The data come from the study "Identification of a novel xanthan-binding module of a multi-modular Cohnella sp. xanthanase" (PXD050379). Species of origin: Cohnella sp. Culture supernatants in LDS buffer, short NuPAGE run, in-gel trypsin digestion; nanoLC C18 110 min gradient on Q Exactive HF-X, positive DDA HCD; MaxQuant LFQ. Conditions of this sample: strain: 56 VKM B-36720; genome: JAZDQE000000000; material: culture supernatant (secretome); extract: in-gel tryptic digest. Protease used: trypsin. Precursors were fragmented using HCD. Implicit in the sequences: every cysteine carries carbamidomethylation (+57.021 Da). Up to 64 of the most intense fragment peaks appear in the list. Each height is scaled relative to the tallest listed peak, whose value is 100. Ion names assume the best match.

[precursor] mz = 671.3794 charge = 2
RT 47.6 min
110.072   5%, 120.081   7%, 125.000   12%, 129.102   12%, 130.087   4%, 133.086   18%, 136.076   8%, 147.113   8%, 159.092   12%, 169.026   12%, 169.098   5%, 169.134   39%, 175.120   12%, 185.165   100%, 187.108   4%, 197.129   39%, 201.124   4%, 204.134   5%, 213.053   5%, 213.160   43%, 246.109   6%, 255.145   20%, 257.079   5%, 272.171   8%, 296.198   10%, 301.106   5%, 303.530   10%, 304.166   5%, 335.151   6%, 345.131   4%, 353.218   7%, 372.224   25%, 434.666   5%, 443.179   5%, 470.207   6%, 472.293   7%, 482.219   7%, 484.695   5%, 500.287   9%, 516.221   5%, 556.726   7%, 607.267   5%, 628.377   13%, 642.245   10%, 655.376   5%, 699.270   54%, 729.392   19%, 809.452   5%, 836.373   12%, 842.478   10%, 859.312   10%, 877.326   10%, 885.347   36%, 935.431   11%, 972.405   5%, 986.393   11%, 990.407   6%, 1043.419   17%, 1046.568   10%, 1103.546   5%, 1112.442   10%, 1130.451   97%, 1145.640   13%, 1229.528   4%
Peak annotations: y1 +K 147.113, y2 +G 204.134, y4 +PA 372.224, y9 729.392, y10 +I 842.478, y12 +GF 1046.568, y13 +V 1145.640, b2 +PV 197.129, b3 +V 296.198, b4 +G 353.218, b5 +F 500.287, y1-H2O 129.102, y1-NH3 130.087, y2-NH3 187.108, a2 169.134, a5 472.293, internal-VGF 304.166, Imm-F 120.081
Proposed sequence: PVVGFIGGATAPAGK
Estimated probability: 0.99
Modifications: none; Molecular formula: C62H100N16O17; Precursor error: -0.7 ppm; Explained intensity: 26%; Backbone bonds with an ion: 8 of 14; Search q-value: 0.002; Source protein: Succinate--CoA ligase [ADP-forming] subunit alpha (sucD, A0ABT6THC8); Measured neutral mass: 1340.744 Da; Residues whose order the peaks leave open: P1-V2, G7-A11, P12-A13